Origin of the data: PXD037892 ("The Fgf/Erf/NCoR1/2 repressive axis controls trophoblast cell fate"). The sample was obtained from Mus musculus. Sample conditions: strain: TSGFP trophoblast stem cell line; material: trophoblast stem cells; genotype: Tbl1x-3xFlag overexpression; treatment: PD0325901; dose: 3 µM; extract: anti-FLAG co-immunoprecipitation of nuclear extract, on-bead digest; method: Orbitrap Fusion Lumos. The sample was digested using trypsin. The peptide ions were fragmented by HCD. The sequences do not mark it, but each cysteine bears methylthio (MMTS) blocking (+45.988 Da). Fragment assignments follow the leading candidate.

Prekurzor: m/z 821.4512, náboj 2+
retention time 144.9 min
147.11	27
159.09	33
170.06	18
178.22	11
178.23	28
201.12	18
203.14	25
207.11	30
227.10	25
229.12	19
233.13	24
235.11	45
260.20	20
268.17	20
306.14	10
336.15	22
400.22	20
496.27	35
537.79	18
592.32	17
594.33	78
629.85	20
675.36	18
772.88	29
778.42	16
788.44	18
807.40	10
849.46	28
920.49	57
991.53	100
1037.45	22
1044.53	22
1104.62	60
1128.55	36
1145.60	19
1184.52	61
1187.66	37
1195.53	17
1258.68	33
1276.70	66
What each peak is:
- y2, 203.14
- int(AY-CO), 207.11
- int(AY), 235.11
- int(AYA), 306.14
- int(TAY), 336.15
- b5, 400.22
- b12^2+, 496.27
- b14-H2O^2+, 594.33
- b15-H2O^2+, 629.85
- b9, 778.42
- b10, 849.46
- b11, 920.49
- b12, 991.53
- b13, 1104.62
- b14-H2O, 1187.66
- b15-H2O, 1258.68
- b15, 1276.70
Ranking:
1) ASAGLLGAHAAAITAYAL, 0.90
Mods: none | Elemental formula: C74H120N20O22 | Calculated mass: 1640.8886 Da | Matched intensity: 56% | Cleavages seen: 8 of 17 | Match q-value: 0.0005 | Precursor neutral mass: 1640.888 Da | Peptide ends: one end was not made by the enzyme